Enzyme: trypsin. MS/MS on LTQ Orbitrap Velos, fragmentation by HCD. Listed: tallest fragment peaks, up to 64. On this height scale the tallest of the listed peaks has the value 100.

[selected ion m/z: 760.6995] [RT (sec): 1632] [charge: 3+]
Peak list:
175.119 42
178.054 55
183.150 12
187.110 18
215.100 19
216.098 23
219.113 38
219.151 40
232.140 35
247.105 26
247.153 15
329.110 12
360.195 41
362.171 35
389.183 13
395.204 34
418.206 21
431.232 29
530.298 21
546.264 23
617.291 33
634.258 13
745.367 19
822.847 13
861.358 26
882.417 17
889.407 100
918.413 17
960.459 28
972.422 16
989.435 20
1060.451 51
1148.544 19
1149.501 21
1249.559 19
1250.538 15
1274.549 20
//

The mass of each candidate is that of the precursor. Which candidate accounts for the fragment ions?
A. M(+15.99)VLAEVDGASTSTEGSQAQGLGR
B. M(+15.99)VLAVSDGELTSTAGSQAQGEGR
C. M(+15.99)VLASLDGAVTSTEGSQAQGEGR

(B)
For the b and y ions, the match counts are 5 for A, 14 for B and 9 for C.

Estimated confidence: firm
Fragment annotation: 889.41 y9, 175.12 y1, 360.20 b3, 219.11 a2, 232.14 y2, 617.29 y6, 431.23 b4, 960.46 y10, 546.26 y5, 216.10 SQ internal, 418.21 y4, 530.30 b5, 1249.56 y13, 745.37 y7, 1148.54 y12, 918.41 b9